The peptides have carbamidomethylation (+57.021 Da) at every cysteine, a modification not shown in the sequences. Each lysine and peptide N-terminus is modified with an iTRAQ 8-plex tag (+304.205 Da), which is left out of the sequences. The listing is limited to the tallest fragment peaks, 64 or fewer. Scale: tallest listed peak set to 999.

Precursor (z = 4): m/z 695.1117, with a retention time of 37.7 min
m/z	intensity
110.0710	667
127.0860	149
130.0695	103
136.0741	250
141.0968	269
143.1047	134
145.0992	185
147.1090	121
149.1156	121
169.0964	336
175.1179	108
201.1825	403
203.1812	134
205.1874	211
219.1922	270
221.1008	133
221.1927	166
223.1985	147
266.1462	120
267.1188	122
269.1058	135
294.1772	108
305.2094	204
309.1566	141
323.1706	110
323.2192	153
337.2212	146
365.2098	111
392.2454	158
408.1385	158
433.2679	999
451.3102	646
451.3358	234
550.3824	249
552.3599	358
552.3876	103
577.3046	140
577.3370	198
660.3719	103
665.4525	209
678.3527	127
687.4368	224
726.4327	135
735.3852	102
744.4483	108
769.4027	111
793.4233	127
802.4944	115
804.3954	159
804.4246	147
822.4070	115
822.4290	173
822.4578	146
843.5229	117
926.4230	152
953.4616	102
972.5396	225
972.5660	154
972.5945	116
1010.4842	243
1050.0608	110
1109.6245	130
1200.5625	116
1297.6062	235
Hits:
1. QPLTVEHMYEDISQDHVK - 0.99
Modifications: only the fixed ones
Formula: C108[13C]14H193N31[15N]2O38S
Intensity explained: 34%
Bond coverage: 9 of 17
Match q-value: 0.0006
Source protein: Ubiquitin-like-conjugating enzyme ATG3 (ATG3, A0ABI7X8A8)
Location: 244-261
Species: Felis catus
Precursor neutral mass: 2776.418 Da
Order taken from the database: P2-T4, Y9-D15
Fragment assignments: 451.3102 is y1 | 550.3824 is y2 | 687.4368 is y3 | 769.4027 is y10++ | 433.2679 is b1 | 744.4483 is b4 | 843.5229 is b5 | 972.5660 is b6 | 1109.6245 is b7 | 726.4327 is b4-H2O | 408.1385 is int(YED) | 110.0710 is imm(H) | 136.0741 is imm(Y) | 305.2094 is whole tag

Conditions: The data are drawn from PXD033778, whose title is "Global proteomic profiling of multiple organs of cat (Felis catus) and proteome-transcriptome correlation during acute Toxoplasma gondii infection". Source organism: Felis catus. Sample conditions: time: 7 days post-infection. Digested with trypsin. Instrument = TripleTOF 5600.